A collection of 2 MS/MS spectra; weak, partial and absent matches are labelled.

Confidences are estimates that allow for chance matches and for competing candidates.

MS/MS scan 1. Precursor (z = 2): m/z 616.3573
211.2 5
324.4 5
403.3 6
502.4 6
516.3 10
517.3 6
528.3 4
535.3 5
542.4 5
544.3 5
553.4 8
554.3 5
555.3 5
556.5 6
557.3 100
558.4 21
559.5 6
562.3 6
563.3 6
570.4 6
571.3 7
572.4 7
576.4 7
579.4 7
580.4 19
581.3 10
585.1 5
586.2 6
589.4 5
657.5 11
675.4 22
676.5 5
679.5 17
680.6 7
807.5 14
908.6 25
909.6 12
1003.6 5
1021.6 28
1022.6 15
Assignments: 1021.6 y8 | 908.6 y7 | 679.5 y5 | 1022.6 y8 isotope | 807.5 y6 | 909.6 y7 isotope | 516.3 y4 | 553.4 b5 | 680.6 y5 isotope | 403.3 y3 | 324.4 b3 | 211.2 b2 | 1003.6 y8-H2O | 535.3 b5-H2O
Top hit: PLLTQYLLDR
Estimated probability: 90%
Alternative assignments: -

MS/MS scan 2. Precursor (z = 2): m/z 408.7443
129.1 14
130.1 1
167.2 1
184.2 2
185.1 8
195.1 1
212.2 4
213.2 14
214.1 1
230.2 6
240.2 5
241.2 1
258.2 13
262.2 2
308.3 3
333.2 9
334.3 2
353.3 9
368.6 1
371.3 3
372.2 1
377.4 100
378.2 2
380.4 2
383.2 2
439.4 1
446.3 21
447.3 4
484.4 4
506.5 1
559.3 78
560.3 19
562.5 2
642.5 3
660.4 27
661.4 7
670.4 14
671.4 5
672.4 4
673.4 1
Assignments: 559.3 y5 | 660.4 y6 | 446.3 y4 | 560.3 y5 isotope | 670.4 b6 | 129.1 a1 or y1-H2O | 258.2 b2 | 353.3 b3-H2O | 333.2 y3 | 661.4 y6 isotope | 230.2 a2 | 240.2 b2-H2O | 671.4 b6 isotope | 484.4 b4 | 447.3 y4 isotope | 371.3 b3 | 262.2 y2
Top hit: [Carbamidomethyl]-VTLLADK
Estimated probability: 80%
Alternative assignments: -

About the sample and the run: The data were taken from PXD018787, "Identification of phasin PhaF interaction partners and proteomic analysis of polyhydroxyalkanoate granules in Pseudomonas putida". Sample origin: Pseudomonas putida KT2440. Recorded for this sample: strain: KT2440; material: PHA granules; medium: M63 nitrogen-limited minimal medium with 15 mM sodium octanoate; time: 24 hours; extract: sucrose gradient granule isolation. Proteins were digested with trypsin. Setup: LTQ Orbitrap Velos, CID. The fragment scans are low resolution (about ±0.5 m/z).